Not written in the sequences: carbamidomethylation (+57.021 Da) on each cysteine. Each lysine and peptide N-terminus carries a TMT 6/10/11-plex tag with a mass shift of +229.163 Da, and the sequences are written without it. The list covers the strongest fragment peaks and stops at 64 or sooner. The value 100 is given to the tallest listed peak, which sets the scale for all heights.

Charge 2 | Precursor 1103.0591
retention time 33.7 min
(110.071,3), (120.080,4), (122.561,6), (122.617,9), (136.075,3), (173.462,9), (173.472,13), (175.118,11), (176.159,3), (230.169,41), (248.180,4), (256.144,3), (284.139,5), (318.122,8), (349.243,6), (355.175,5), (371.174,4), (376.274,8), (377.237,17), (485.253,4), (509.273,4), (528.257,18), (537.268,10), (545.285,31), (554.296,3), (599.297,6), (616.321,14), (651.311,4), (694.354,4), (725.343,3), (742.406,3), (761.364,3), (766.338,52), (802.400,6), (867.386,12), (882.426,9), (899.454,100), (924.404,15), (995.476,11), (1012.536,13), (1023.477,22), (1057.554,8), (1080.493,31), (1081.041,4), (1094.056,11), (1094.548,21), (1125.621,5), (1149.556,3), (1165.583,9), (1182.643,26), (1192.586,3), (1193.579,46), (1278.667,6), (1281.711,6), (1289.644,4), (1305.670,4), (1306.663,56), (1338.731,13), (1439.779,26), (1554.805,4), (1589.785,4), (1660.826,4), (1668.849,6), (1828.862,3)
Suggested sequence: FCNDTGVGLIPWAPLCR, probability 0.99
Theoretical neutral mass: 2204.1074 Da | Mass error: -1.7 ppm | Bond coverage: 14 of 16 | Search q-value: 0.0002 | Protein: Putative aryl-alcohol protein (CTHT_0046570, G0S9N9) | Residues: 236-252 | Species: Chaetomium thermophilum | Observed mass: 2204.104 Da
Peak annotations: 175.118 -> y1 | 545.285 -> y4 | 616.321 -> y5 | 802.400 -> y6 | 899.454 -> y7 | 1012.536 -> y8 | 1125.621 -> y9 | 1182.643 -> y10 | 1281.711 -> y11 | 1338.731 -> y12 | 1439.779 -> y13 | 1554.805 -> y14 | 1668.849 -> y15 | 377.237 -> b1 | 537.268 -> b2 | 651.311 -> b3 | 766.338 -> b4 | 867.386 -> b5 | 924.404 -> b6 | 1023.477 -> b7 | 1080.493 -> b8 | 1193.579 -> b9 | 1306.663 -> b10 | 1589.785 -> b12 | 1660.826 -> b13 | 318.122 -> y2-NH3 | 528.257 -> y4-NH3 | 599.297 -> y5-NH3 | 882.426 -> y7-NH3 | 1289.644 -> b10-NH3 | 349.243 -> a1 | 509.273 -> a2 | 995.476 -> a7 | 1165.583 -> a9 | 1278.667 -> a10 | 1094.056 -> prec-H2O^2 | 1094.548 -> prec-NH3^2 | 256.144 -> PW-CO internal | 284.139 -> PW internal | 355.175 -> PWA internal | 371.174 -> PLC internal | 725.343 -> PWAPLC internal | 120.080 -> imm. F | 230.169 -> whole tag

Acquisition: The sample was sourced from Thermochaetoides thermophila. Sample details: strain: CGMCC 3.17990; material: mycelium; medium: CCM medium; time: 3 days growth; temperature: 30, 50 and 55 °C mixed in one TMT set; fraction: 9. Cleavage enzyme: trypsin. Fragment spectra were generated by HCD and measured on Q Exactive Plus.